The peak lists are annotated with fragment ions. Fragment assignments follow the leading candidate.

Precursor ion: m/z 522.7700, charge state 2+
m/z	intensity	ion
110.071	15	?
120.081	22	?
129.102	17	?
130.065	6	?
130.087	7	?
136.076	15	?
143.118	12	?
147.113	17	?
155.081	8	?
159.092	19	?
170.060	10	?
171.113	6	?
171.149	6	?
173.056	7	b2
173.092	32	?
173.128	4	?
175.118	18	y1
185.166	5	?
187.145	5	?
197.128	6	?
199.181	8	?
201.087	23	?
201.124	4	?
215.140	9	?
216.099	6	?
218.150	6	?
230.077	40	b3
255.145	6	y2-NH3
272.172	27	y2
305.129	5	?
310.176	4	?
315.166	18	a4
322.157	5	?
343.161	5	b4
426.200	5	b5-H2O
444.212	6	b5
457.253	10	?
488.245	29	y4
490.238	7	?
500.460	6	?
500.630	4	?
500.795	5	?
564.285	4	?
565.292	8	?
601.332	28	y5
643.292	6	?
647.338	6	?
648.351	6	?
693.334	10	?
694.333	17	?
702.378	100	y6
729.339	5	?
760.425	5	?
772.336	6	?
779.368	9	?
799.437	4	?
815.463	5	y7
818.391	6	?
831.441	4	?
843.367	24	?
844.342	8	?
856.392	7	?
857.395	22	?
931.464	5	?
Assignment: DGGITLSEPR
Confidence in the match: 99%
Calculated monoisotopic mass: 1043.5247 Da | Matched intensity: 38% | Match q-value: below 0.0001 | Observed mass: 1043.525 Da | Order taken from the database: D1-G2, S7-E8

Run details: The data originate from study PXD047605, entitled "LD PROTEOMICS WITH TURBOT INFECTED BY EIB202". This sample is of Scophthalmus maximus origin. Liver homogenised in sucrose buffer, lipid droplets purified by ultracentrifugation and washing, proteins extracted; 4D label-free LC-MS/MS on Q Exactive HF. Conditions of this sample: material: liver lipid droplets; time: 48 hours post-injection; treatment: PBS injection (control). The digesting enzyme was trypsin. Peptides were fragmented with HCD and the spectra were recorded on Q Exactive HF.